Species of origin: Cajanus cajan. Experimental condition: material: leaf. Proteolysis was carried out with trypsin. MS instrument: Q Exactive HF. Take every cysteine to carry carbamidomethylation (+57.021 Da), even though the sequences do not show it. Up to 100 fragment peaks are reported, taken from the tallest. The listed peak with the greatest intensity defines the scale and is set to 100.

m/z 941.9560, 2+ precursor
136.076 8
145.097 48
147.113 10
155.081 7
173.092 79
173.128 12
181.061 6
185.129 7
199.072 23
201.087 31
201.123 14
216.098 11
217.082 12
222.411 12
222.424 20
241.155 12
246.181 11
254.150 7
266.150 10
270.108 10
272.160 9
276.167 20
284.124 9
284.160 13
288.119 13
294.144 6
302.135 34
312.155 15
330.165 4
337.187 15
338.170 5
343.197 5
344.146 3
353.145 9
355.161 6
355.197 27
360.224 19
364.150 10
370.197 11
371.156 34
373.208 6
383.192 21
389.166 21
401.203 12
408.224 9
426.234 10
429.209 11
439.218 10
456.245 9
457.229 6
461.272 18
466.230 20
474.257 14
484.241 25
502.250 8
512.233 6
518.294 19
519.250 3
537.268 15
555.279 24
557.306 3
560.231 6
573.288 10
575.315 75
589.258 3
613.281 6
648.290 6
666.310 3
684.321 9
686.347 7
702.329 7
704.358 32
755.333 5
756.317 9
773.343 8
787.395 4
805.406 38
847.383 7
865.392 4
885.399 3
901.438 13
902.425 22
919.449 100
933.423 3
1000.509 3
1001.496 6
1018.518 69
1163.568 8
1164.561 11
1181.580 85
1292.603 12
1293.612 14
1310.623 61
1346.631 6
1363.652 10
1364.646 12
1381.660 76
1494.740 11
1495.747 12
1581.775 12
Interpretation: TAESLAEYVNTEGGTNVK (99%)
Molecular formula: C79H127N21O32
Monoisotopic mass: 1881.8956 Da
Error: +1.0 ppm
From protein: protein disulfide-isomerase (KK1_006895, A0A151U4K6)
Taxon: Cajanus cajan
Residues whose order the peaks leave open: T1-A2
Peaks accounted for:
147.113  y1
246.181  y2
360.224  y3
461.272  y4
518.294  y5
575.315  y6
704.358  y7
805.406  y8
919.449  y9
1018.518  y10
1181.580  y11
1310.623  y12
1381.660  y13
1494.740  y14
1581.775  y15
173.092  b2
302.135  b3
389.166  b4
502.250  b5
573.288  b6
702.329  b7
865.392  b8
343.197  y3-17
557.306  y6-18
686.347  y7-18
787.395  y8-18
901.438  y9-18
902.425  y9-17
1000.509  y10-18
1001.496  y10-17
1163.568  y11-18
1164.561  y11-17
1292.603  y12-18
1363.652  y13-18
155.081  b2-18
284.124  b3-18
371.156  b4-18
484.241  b5-18
555.279  b6-18
684.321  b7-18
847.383  b8-18
145.097  a2
474.257  a5
173.128  int. SL-28
185.129  int. LA
199.072  int. ES-18
201.087  int. AE
201.123  int. SL
216.098  int. NT
217.082  int. ES
254.150  int. SLA-18
270.108  int. AES-18
272.160  int. SLA
288.119  int. AES
312.155  int. ESL-18
330.165  int. ESL
364.150  int. AEY
401.203  int. AESL
136.076  Imm-Y
1293.612  y12-18+i
1364.646  y13-18+i
1495.747  y14+i